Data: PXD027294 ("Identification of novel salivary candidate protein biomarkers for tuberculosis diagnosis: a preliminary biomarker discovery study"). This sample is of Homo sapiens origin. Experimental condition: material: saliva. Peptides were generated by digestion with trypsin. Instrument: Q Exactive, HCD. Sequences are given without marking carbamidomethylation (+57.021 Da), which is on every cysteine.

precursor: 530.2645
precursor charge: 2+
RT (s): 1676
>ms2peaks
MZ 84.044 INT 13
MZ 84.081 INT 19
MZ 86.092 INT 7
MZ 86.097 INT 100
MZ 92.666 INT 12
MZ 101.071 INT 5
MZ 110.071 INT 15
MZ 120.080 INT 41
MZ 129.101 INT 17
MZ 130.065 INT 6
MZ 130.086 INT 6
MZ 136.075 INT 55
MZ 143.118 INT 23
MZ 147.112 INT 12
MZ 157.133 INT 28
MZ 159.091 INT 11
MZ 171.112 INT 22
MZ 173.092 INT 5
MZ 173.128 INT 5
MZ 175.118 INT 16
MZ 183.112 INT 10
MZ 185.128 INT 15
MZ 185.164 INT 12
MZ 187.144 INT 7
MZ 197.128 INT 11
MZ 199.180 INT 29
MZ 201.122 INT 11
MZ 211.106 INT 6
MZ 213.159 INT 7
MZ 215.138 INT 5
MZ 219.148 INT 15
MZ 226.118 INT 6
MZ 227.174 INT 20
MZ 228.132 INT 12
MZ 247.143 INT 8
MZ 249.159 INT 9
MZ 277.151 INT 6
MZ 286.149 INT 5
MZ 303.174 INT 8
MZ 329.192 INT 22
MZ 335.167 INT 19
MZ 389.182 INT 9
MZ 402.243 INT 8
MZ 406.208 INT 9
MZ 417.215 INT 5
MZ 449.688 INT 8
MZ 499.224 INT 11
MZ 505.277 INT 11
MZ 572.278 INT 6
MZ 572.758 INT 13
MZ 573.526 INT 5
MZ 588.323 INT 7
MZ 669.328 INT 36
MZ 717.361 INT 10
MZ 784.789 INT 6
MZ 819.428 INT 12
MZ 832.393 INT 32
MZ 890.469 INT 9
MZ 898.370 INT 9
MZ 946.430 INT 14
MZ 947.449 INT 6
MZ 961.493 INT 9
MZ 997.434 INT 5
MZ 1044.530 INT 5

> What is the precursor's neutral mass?
With 1.00728 as the proton mass, (m/z − 1.00728) × 2 = 1058.514 Da.

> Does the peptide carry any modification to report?
No, nothing to report.

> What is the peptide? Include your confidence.
LNDEWVQR [99%]

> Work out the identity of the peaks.
175.118  y1
303.174  y2
402.243  y3
588.323  y4
717.361  y5
832.393  y6
946.430  y7
228.132  b2
286.149  y2-17
211.106  b2-17
84.044  imm. E-18
86.097  imm. L/I
101.071  imm. Q
159.091  imm. W

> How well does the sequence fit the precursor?
Expected m/z 530.2645; deviation -0.1 ppm.

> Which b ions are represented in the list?
b2.

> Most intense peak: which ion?
The ion at m/z 86.097 is imm. L/I, corresponding to the immonium ion of leucine or isoleucine.